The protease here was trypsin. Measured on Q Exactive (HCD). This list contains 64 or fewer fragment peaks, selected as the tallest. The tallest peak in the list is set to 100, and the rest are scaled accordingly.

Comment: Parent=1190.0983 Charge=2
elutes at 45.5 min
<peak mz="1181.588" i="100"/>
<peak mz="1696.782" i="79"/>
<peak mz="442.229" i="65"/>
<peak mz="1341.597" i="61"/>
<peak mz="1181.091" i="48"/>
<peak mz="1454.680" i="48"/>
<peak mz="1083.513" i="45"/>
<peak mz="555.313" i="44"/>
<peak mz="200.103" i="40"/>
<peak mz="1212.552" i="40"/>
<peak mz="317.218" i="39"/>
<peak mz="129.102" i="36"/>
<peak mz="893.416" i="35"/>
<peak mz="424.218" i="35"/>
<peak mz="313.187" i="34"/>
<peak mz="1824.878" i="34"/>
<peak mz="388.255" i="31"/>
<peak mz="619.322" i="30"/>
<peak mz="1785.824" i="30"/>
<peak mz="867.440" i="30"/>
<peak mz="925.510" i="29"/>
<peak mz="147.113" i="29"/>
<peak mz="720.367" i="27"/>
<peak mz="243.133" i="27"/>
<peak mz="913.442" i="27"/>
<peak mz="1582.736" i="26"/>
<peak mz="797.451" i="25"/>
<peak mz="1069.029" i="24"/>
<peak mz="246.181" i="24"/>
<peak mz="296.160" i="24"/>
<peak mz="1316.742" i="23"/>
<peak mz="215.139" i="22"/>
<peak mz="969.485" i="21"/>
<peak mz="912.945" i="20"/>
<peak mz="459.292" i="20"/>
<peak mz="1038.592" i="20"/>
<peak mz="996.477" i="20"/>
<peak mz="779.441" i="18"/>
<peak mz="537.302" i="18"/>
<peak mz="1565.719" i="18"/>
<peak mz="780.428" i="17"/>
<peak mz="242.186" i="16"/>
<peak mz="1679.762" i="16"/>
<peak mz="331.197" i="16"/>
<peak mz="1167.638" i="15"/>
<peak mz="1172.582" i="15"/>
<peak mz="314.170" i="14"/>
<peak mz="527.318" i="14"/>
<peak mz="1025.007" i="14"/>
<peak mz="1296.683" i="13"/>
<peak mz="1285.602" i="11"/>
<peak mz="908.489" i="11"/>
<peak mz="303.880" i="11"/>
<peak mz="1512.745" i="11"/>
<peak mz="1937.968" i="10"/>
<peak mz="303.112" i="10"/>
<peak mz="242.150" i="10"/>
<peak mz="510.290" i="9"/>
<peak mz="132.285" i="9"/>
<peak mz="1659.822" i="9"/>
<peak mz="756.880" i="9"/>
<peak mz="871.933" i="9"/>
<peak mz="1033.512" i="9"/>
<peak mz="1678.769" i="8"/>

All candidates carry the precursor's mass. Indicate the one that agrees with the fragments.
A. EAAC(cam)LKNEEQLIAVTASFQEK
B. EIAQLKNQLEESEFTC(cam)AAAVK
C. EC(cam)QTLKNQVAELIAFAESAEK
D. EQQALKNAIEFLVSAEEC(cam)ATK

B (EIAQLKNQLEESEFTC(cam)AAAVK). b and y ions matched: 1 for A, 33 for B, 2 for C and 1 for D.

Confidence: 99%
Annotation:
mz,ion
1181.588,precursor-NH3 2+
1696.782,y15
442.229,b4
1341.597,y12
1181.091,precursor-H2O 2+
1454.680,y13
1083.513,y10
555.313,b5
200.103,internal AQ
1212.552,y11
317.218,y3
129.102,y1-H2O
424.218,b4-H2O
313.187,internal IAQ
1824.878,y16
388.255,y4
619.322,y6
867.440,y8
925.510,b8
147.113,y1
720.367,y7
243.133,b2
913.442,y16 2+ isotope
1582.736,y14
797.451,b7
1069.029,y19 2+
246.181,y2
296.160,b3-H2O
215.139,a2
969.485,y17 2+
912.945,y16 2+
459.292,y5
1038.592,b9
996.477,y9
779.441,b7-H2O
537.302,b5-H2O
1565.719,y14-NH3
780.428,b7-NH3
242.186,internal LK
1679.762,y15-NH3
1167.638,b10
314.170,b3
527.318,a5
1025.007,y18-NH3 2+
1296.683,b11
908.489,b8-NH3
1512.745,b13
1937.968,y17
303.112,internal C(cam)AA
242.150,internal QL
1659.822,b14
756.880,b13 2+
871.933,b15-H2O 2+
1033.512,y18 2+
1678.769,y15-H2O